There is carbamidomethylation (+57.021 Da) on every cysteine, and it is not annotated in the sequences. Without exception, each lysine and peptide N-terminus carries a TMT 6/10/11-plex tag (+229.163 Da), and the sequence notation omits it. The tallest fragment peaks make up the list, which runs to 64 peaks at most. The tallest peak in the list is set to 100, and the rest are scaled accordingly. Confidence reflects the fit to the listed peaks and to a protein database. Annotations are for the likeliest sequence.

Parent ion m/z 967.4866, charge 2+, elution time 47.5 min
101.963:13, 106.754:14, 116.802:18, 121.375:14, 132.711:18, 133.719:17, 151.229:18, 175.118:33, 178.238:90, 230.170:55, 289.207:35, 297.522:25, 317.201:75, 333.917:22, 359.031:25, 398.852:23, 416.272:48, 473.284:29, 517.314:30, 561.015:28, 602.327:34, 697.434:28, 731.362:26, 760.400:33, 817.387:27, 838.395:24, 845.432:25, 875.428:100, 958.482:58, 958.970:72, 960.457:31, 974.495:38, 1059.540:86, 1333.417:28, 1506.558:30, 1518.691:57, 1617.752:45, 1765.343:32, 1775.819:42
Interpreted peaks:
175.118	y1
473.284	y5
602.327	y6
731.362	y7
960.457	y9
1059.540	y10
1518.691	y14
1617.752	y15
317.201	b1
416.272	b2
517.314	b3
760.400	b5
875.428	b6
974.495	b7
289.207	a1
958.482	precursor-18^2
958.970	precursor-17^2
230.170	tag ion
What it could be: {"SVTNEDVTQEELGGAR": "99%"}
Elemental formula: C76[13C]4H133N22[15N]O32
Mass error: -0.3 ppm
Explained intensity: 61%
From protein: Propionyl-CoA carboxylase beta chain, mitochondrial (PCCB, A0ABI7ZH36)
Residues: 325-340
Organism: Felis catus
Observed mass: 1932.959 Da

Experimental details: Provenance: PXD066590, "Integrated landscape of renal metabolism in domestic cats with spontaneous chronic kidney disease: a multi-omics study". This one is from Felis catus. The sample: material: kidney cortex. The proteins had been digested by trypsin. Data were collected on Orbitrap Fusion Lumos.